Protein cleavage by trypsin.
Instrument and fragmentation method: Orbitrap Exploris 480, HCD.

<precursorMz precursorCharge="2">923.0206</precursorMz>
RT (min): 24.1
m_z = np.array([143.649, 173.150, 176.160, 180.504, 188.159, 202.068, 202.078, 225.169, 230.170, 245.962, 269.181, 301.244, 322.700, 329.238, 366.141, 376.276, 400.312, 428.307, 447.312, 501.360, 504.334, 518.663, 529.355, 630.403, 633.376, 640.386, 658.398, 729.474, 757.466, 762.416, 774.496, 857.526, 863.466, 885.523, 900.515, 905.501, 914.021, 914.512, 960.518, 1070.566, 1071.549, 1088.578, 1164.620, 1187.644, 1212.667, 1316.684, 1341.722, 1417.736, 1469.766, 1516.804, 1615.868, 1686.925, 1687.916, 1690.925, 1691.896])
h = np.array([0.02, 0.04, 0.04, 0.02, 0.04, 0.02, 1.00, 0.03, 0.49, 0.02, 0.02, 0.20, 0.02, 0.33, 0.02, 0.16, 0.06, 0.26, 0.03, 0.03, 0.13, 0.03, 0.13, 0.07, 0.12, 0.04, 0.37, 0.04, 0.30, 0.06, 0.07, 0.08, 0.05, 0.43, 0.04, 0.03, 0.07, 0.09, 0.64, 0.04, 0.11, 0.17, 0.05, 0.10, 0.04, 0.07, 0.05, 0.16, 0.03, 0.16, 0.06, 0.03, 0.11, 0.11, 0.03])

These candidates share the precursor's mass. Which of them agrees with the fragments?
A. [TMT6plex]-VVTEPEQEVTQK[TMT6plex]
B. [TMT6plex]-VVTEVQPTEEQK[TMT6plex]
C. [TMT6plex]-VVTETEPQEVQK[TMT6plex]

Chosen: B ([TMT6plex]-VVTEVQPTEEQK[TMT6plex]). How many b and y ions match? 12 for A, 19 for B and 12 for C.

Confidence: secure
Annotation:
230.17: tag ion
301.24: a1
329.24: b1
376.28: y1
400.31: a2
428.31: b2
501.36: a3
504.33: y2
529.36: b3
630.40: a4
633.38: y3
640.39: b4-H2O
658.40: b4
729.47: a5
757.47: b5
762.42: y4
857.53: a6
863.47: y5
885.52: b6
914.02: prec-H2O(2+)
914.51: prec-NH3(2+)
960.52: y6
1070.57: y7-H2O
1071.55: y7-NH3
1088.58: y7
1187.64: y8
1212.67: b9
1316.68: y9
1417.74: y10
1469.77: b11
1516.80: y11